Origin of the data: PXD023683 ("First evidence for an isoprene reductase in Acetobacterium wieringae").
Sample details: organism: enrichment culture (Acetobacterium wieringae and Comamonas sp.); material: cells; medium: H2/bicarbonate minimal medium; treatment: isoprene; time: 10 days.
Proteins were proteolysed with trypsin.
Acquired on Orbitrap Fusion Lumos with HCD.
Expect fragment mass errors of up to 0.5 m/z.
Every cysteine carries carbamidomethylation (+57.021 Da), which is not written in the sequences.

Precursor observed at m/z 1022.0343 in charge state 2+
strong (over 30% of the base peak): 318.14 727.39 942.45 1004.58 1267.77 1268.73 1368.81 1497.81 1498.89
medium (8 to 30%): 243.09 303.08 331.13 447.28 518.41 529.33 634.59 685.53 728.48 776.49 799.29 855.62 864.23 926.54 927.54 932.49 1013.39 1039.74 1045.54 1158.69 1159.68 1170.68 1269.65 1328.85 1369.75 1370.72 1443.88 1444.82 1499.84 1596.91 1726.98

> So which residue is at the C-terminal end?
The residue is arginine (R).

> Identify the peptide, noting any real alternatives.
GFLEVETPMLAKPTPEGAR 99%

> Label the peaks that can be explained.
303.08 (y3), 318.14 (b3), 447.28 (b4), 518.41 (a5), 529.33 (y5), 634.59 (y12²⁺), 727.39 (y7), 728.48 (y7 iso1), 776.49 (b7), 799.29 (y15²⁺), 855.62 (y8 or b8-H2O), 926.54 (y9), 927.54 (y9 iso1), 1004.58 (b9), 1013.39 (prec-H2O²⁺), 1039.74 (y10), 1170.68 (y11), 1267.77 (y12), 1268.73 (y12 iso1), 1368.81 (y13), 1369.75 (y13 iso1), 1497.81 (y14), 1498.89 (y14 iso1), 1596.91 (y15)

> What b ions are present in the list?
b3, b4, b7 and b9.

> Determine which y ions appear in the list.
y3, y5, y7, y9, y10, y11, y12, y13, y14 and y15.